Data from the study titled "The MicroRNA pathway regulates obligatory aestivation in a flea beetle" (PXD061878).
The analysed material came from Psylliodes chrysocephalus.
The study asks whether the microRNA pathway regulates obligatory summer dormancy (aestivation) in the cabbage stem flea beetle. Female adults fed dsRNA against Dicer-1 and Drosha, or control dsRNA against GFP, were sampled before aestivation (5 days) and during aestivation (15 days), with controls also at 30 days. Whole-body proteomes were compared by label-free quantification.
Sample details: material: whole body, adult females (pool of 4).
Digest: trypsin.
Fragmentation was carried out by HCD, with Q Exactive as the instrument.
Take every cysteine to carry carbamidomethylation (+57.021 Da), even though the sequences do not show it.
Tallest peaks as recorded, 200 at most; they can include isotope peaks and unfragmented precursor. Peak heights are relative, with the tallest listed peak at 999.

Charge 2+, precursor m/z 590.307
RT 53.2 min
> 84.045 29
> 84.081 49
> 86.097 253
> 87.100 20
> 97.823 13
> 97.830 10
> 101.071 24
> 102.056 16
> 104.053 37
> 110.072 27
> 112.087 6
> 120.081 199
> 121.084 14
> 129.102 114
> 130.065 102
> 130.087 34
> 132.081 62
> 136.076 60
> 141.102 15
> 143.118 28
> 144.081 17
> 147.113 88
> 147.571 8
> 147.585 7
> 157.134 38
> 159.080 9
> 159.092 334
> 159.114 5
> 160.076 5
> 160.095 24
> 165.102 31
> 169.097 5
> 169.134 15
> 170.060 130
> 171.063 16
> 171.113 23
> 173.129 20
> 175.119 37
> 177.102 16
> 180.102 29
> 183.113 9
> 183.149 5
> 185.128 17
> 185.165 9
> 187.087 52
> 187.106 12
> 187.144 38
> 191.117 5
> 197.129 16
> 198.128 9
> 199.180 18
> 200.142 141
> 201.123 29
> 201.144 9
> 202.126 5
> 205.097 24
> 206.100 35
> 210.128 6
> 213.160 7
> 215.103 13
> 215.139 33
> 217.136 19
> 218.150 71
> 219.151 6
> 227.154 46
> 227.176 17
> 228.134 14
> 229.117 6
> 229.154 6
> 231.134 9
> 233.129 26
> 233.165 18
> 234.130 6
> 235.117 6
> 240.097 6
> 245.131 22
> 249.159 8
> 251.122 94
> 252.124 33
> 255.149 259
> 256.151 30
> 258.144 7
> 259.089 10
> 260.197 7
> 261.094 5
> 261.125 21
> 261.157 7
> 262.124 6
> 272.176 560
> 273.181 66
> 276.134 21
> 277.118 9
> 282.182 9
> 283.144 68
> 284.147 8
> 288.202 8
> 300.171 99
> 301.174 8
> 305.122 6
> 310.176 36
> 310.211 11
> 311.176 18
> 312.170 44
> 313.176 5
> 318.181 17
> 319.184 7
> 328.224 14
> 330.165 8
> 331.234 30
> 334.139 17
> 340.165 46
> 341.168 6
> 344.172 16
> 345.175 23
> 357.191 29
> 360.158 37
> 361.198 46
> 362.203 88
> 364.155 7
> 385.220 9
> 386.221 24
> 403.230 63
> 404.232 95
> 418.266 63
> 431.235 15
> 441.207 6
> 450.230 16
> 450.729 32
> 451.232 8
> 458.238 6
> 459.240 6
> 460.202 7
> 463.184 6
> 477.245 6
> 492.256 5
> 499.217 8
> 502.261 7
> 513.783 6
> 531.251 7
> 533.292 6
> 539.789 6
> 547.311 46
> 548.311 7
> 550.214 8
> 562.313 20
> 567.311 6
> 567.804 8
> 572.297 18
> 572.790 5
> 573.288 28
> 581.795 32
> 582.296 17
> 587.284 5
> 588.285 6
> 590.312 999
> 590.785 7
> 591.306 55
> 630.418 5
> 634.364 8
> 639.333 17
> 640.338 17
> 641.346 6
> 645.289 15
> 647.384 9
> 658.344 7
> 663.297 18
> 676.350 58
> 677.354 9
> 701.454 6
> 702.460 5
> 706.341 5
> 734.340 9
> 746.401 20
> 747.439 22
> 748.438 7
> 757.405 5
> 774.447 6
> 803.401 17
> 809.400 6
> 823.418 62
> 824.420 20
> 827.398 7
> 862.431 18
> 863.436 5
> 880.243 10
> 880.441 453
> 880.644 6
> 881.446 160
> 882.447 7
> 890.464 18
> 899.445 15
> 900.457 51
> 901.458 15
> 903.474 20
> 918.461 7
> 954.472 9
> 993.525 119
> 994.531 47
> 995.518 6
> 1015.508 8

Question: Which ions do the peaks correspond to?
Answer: a2 (272.176), y8 (880.441), imm(W) (159.092), imm(L/I) (86.097), imm(F) (120.081), y8 13C (881.446), y9 (993.525), y1-H2O (129.102), b2 (300.171), y1 (147.113), y2 (218.150), a2 13C (273.181), y4 (418.266), y7 (823.418), y6 (676.350), imm(K-NH3) (84.081), y9 13C (994.531), y5 (547.311), internal LA-CO (157.134), y1-NH3 (130.087), prec-NH3^2+ (581.795), y3 (331.234), imm(E-H2O) (84.045), y2-NH3 (201.123), b3 (357.191), internal LG-CO (143.118), internal GF (205.097), imm(W) 13C (160.095), internal LG (171.113), y7 13C (824.420), imm(L/I) 13C (87.100), y8-H2O (862.431), prec-NH3^2+ 13C (582.296), internal LGF (318.181), internal GFE (334.139), internal LA (185.128), internal GF-CO (177.102), imm(E) (102.056), imm(F) 13C (121.084), internal FE (277.118), y6 13C (677.354), b2 13C (301.174), y6-NH3^2+ (330.165), y5 13C (548.311), internal LGF 13C (319.184), y6-H2O (658.344), y8 13C2 (882.447), y2 13C (219.151), internal GFEE (463.184), y2-NH3 13C (202.126), y8-H2O 13C (863.436)

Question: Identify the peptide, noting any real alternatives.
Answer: WLGFEESLAK 99%

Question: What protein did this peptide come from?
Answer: KASH domain-containing protein (PSYICH_LOCUS12718, A0A9P0D983), residues 2875 to 2884.